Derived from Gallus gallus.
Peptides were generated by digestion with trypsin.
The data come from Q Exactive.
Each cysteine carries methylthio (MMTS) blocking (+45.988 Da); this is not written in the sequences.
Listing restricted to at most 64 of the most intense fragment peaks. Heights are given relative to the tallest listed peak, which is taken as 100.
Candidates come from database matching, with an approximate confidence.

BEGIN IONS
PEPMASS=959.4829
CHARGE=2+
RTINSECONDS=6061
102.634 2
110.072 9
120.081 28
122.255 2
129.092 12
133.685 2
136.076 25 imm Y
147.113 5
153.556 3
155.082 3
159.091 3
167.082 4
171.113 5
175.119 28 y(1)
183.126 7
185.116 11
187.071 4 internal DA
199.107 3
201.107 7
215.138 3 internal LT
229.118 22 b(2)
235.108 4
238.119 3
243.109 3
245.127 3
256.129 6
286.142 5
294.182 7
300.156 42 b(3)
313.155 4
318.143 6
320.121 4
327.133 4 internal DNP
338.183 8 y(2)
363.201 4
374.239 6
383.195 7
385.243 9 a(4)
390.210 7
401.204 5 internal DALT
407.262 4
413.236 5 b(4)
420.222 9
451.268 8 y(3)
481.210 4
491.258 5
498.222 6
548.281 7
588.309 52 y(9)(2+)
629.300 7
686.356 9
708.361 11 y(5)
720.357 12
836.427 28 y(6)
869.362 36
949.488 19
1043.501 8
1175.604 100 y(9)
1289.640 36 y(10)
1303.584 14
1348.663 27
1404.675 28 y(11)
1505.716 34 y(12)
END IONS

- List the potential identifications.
  LDALTDNPEIQQEIYR, near certain

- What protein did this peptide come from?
  NADH dehydrogenase [ubiquinone] 1 alpha subcomplex assembly factor 4 (NDUFAF4, E1C7K8), residues 38 to 53.

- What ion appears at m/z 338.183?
  The ion y(2) gives the peak at m/z 338.183; it corresponds to the last 2 residues (YR), charge 1+.

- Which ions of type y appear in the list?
  y1, y2, y3, y5, y6, y9, y10, y11 and y12.

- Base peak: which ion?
  m/z 1175.604 = y(9); the last 9 residues (PEIQQEIYR), charge 1+.